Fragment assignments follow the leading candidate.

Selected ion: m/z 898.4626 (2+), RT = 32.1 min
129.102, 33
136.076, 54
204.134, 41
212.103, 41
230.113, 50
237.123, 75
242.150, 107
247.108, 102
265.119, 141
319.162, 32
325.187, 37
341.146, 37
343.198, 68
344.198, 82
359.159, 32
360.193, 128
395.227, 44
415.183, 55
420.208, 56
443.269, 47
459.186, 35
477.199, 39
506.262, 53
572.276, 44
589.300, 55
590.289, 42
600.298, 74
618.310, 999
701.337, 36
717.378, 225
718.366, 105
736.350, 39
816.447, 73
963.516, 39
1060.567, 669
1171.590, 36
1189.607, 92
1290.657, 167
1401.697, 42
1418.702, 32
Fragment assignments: y2 at 204.134, y3 at 319.162, y4 at 420.208, y6 at 618.310, y7 at 717.378, y8 at 816.447, y9 at 963.516, y10 at 1060.567, y11 at 1189.607, y12 at 1290.657, b2 at 265.119, b4 at 506.262, b6 at 736.350, y1-H2O at 129.102, y6-H2O at 600.298, y11-H2O at 1171.590, y13-NH3 at 1401.697, b2-H2O at 247.108, b3-H2O at 360.193, b5-H2O at 589.300, a2 at 237.123, int QT-H2O at 212.103, int QT at 230.113, int IQ at 242.150, int TIQ-H2O at 325.187, int QTE-H2O at 341.146, int TIQ at 343.198, int PFV at 344.198, int QTE at 359.159, int PTTD at 415.183, immonium Y at 136.076
Peptide call: YTIQTEPFVVPTTDGK
Estimated probability: 0.99
Also possible: none close
Mass error: +3.7 ppm
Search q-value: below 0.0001
Observed mass: 1794.911 Da
Residues whose order the peaks leave open: Y1-T2, I3-Q4, P11-T12, G15-K16

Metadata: Species listed for the study: Cellulophaga lytica and Pseudosulfitobacter pseudonitzschiae. Sample details: material: cells from agar colonies; medium: RMAR agar (1.2% agar). The enzyme used for digestion was trypsin. Spectra from Orbitrap Exploris 480, fragmentation method HCD.